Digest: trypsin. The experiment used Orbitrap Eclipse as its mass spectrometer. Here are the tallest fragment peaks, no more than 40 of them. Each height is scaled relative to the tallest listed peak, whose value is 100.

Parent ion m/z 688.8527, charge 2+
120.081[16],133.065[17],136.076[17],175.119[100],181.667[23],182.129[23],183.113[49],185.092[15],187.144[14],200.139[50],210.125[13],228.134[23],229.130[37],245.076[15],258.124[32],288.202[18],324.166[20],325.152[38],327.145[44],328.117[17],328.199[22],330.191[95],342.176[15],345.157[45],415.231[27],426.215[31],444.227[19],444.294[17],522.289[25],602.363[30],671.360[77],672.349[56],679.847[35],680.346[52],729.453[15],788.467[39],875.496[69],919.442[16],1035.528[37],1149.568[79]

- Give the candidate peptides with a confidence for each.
  QVNC(cam)SVSSAGVLR (very strong)

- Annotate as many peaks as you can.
  175.119 (y1) | 1149.568 (y11) | 875.496 (y9) | 680.346 (prec-NH3^2+) | 200.139 (a2) | 788.467 (y8) | 325.152 (b3-NH3) | 1035.528 (y10) | 679.847 (prec-H2O^2+) | 602.363 (y6) | 228.134 (b2) | 324.166 (b3-H2O) | 288.202 (y2) | 444.294 (y4) | 342.176 (b3) | 210.125 (b2-H2O)

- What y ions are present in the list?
  y1, y2, y4, y6, y8, y9, y10 and y11.

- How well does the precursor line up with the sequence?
  The theoretical m/z is 688.8512, which gives an error of +2.2 ppm.